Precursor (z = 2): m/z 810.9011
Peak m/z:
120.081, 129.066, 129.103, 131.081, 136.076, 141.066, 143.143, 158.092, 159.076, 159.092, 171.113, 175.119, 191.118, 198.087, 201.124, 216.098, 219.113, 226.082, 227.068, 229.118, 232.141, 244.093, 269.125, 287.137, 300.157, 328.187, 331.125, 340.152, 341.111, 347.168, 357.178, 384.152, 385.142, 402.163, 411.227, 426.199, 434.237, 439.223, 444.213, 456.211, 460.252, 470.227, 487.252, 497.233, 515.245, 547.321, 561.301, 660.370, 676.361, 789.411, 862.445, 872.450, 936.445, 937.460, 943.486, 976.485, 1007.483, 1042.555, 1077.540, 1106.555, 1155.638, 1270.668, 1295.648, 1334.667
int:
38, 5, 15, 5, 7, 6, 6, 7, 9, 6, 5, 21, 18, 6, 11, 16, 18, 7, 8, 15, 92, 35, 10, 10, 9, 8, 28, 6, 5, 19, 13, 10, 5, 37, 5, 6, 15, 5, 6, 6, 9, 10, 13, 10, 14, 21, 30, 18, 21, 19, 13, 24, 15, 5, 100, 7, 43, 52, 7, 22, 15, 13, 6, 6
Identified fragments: 175.119 y_1, 232.141 y_2, 347.168 y_3, 460.252 y_4, 561.301 y_5, 660.370 y_6, 789.411 y_7, 936.445 y_8, 1007.483 y_9, 1106.555 y_10, 1334.667 y_12, 159.076 b_2, 287.137 b_3, 402.163 b_4, 515.245 b_5, 158.092 y_1-NH3, 872.450 y_8-CH4SO, 943.486 y_9-CH4SO, 1042.555 y_10-CH4SO, 1155.638 y_11-CH4SO, 1270.668 y_12-CH4SO, 141.066 b_2-H2O, 269.125 b_3-H2O, 384.152 b_4-H2O, 497.233 b_5-H2O, 131.081 a_2, 487.252 a_5, 328.187 internal DLV, 331.125 internal SQD, 357.178 internal QDL, 444.213 internal SQDL
Match: ASQDLVAM(ox)EVTLDGR, near certain, 99%
Calculated monoisotopic mass: 1619.7825 Da
Error: +3.2 ppm
Intensity explained: 65%
Bonds covered: 13 of 14
Measured neutral mass: 1619.788 Da
Residues the ladder does not order: A1-S2

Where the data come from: Sampled organism(s): Nitrospira moscoviensis. Sample details: strain: M-1; genome: NZ_CP011801.1; material: cells; medium: NOB mineral salts medium with nitrite; setting: membrane bioreactor, steady state; extract: membrane protein fraction (DDM solubilised). The digesting enzyme was trypsin. Source instrument: Q Exactive.